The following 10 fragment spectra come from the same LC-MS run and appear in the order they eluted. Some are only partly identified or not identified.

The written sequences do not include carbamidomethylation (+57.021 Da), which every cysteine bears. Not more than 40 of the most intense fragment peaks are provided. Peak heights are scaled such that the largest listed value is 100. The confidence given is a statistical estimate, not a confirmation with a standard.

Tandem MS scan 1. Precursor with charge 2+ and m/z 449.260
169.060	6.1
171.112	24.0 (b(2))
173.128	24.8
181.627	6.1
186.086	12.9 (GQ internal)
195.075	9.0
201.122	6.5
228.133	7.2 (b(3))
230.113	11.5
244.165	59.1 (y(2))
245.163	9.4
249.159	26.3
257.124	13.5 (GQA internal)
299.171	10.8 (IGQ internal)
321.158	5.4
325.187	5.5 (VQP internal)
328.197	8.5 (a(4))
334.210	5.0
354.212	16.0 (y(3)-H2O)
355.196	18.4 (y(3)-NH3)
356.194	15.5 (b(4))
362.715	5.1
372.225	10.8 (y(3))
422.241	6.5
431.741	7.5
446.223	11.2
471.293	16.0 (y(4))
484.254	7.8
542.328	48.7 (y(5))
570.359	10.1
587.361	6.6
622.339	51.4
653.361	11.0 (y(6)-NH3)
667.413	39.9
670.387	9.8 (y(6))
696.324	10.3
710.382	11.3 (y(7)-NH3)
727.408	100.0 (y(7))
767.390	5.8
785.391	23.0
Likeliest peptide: GIGQAVQPK, probability 0.99
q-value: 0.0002

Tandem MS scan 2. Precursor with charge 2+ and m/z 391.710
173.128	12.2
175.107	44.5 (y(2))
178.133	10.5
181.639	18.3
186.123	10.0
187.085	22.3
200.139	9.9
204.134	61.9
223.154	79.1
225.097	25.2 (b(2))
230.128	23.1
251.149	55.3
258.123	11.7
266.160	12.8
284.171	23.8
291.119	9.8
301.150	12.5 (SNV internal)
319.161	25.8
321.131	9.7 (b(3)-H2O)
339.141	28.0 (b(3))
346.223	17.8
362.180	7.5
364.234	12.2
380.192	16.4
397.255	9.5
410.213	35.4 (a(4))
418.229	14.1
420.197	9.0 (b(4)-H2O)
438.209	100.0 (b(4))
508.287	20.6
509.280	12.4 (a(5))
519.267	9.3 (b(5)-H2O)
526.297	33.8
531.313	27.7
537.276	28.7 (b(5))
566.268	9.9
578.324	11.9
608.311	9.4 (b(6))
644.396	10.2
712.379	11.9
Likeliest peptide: HSNVVAGV, probability 0.98
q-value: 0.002

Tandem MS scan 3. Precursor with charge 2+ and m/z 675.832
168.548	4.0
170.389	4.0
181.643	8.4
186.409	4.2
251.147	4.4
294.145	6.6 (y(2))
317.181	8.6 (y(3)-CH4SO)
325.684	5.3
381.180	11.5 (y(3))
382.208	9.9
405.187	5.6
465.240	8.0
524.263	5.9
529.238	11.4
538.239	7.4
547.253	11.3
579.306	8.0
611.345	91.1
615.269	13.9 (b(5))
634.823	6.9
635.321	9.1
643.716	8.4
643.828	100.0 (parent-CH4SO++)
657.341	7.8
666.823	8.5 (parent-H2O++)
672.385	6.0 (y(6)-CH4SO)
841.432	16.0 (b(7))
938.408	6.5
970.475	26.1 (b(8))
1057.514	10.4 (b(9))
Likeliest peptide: ERDVDLIESM(ox)K, probability 0.65

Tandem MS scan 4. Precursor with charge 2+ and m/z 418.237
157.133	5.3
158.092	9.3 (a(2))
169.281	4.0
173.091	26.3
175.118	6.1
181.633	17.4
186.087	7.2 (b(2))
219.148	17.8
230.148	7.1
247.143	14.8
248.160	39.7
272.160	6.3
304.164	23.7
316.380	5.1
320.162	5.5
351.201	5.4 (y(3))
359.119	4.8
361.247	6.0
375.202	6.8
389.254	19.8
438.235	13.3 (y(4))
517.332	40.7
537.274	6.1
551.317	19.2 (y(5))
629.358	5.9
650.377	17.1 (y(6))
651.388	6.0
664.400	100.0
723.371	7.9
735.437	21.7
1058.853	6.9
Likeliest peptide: NAVLSGFK, probability 0.85
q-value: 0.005

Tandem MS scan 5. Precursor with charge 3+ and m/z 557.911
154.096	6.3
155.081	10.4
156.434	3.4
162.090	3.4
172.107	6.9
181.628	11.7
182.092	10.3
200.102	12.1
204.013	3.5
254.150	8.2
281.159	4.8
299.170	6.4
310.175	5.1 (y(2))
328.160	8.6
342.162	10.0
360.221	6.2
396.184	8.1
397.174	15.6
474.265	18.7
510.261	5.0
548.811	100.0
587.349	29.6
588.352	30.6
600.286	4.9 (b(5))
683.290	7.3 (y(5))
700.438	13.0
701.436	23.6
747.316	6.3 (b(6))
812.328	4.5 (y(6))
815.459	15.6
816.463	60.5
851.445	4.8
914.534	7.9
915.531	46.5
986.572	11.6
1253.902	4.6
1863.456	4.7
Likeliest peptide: AYHDLM(ox)IEEEDYK, probability 0.90
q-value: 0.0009

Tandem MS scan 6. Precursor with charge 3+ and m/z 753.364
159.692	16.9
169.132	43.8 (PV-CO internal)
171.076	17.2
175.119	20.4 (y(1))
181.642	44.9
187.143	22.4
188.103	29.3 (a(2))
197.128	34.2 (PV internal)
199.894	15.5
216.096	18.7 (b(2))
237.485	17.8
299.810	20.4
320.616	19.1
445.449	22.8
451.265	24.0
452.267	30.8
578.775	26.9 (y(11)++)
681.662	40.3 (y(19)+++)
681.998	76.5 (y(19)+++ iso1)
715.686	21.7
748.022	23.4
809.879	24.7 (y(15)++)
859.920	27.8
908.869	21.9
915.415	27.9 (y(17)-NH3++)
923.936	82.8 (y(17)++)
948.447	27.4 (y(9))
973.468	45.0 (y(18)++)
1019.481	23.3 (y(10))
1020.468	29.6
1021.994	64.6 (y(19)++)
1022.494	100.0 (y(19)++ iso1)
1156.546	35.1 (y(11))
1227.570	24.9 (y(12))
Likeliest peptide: NTPVEVDIYAHANSTNVNGSR, probability 0.90
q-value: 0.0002

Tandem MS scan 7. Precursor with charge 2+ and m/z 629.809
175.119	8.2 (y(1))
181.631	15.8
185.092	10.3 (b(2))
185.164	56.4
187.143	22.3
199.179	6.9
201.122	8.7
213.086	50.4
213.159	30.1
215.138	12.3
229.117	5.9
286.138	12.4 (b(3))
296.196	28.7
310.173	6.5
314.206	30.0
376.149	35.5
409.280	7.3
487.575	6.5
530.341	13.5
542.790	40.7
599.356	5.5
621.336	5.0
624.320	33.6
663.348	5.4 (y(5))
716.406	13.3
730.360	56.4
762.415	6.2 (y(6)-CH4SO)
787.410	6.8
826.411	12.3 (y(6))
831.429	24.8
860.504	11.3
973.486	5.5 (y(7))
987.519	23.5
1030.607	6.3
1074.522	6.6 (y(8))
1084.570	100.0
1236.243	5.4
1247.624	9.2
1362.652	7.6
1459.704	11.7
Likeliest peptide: PSTFYLDIM(ox)R, probability 0.85
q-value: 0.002

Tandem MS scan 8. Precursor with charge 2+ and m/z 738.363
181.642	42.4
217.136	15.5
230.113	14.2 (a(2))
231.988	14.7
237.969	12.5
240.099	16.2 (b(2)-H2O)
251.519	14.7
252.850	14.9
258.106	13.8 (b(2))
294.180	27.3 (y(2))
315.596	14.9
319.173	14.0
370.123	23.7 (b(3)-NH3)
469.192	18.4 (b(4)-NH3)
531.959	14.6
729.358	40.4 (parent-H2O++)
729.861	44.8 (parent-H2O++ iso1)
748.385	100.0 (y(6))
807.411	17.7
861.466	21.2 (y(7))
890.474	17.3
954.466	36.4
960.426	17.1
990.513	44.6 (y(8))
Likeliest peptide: QEEVELPLEDFK, probability 0.90
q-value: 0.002

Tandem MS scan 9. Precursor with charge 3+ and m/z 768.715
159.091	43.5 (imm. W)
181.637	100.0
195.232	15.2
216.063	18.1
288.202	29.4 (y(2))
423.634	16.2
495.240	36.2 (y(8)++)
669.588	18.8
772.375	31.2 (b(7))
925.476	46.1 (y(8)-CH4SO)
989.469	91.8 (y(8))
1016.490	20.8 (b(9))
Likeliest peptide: NDKVDSIPFWLPQM(ox)DVDIR, probability 0.60

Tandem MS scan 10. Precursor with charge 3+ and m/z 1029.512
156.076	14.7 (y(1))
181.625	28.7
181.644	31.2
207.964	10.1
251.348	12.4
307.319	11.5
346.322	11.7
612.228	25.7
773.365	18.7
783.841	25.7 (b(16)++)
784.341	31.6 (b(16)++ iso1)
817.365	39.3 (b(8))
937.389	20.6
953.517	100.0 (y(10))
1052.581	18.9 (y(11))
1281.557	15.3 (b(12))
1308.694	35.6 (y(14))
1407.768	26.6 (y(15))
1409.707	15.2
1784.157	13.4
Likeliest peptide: GGSMHLYAPGFYGGNGIVGAQVPLGAGLAFAH, probability 0.90
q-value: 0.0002

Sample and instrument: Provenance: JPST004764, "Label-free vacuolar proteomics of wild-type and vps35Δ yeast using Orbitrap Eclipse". The sample was taken from Saccharomyces cerevisiae. Experimental condition: strain: BY4741; material: isolated vacuoles; genotype: wild type; time: stationary phase. Digestion was done with trypsin. Acquisition: HCD on Orbitrap Eclipse.